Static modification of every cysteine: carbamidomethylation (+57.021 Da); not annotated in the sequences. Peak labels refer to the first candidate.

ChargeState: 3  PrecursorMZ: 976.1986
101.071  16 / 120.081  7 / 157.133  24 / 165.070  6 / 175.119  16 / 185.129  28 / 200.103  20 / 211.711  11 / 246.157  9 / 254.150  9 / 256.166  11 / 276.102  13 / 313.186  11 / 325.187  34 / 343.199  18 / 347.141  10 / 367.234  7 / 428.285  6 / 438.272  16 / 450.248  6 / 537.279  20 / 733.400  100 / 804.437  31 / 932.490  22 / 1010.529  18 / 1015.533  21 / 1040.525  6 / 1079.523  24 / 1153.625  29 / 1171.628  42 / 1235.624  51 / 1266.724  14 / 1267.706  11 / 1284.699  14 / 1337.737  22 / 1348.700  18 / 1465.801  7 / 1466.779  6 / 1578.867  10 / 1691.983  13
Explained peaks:
m/z 175.119: y1
m/z 246.157: y2
m/z 450.248: y4
m/z 537.279: y5
m/z 733.400: y7
m/z 804.437: y8
m/z 932.490: y9
m/z 1079.523: y10
m/z 1235.624: y12
m/z 1348.700: y13
m/z 185.129: b2
m/z 256.166: b3
m/z 343.199: b4
m/z 1153.625: b11
m/z 1337.737: b13
m/z 1465.801: b14
m/z 1691.983: b16
m/z 1015.533: y10-64
m/z 1171.628: y12-64
m/z 1284.699: y13-64
m/z 325.187: b4-18
m/z 438.272: b5-18
m/z 157.133: a2
m/z 200.103: int AQ
m/z 276.102: int M[Oxidation]Q
m/z 313.186: int IAQ
m/z 347.141: int M[Oxidation]QA
m/z 101.071: Q immonium
m/z 120.081: F immonium
Best hit: ALASIPSRDELIAQLLGVM[Oxidation]QAPVSGFAR (moderate, 70%); alternatively ALASIPSRDELLAQLLGVM[Oxidation]QAPVSGFAR (very low, 30%)

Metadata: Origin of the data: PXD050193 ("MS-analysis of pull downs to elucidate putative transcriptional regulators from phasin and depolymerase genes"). Biological source: Cupriavidus necator H16. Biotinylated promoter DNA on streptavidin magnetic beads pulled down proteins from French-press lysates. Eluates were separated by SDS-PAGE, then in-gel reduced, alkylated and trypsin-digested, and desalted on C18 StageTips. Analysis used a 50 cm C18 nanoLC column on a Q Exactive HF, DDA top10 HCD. Experimental condition: strain: Re2058/pCB113 (derived from H16); material: promoter pull-down eluate from crude protein extract; medium: mineral salts medium with canola oil and urea; treatment: promoter DNA pull-down. The enzyme used for digestion was trypsin. The instrument used was Q Exactive HF. Fragments with a clear isotope pattern were recalculated as singly charged ions.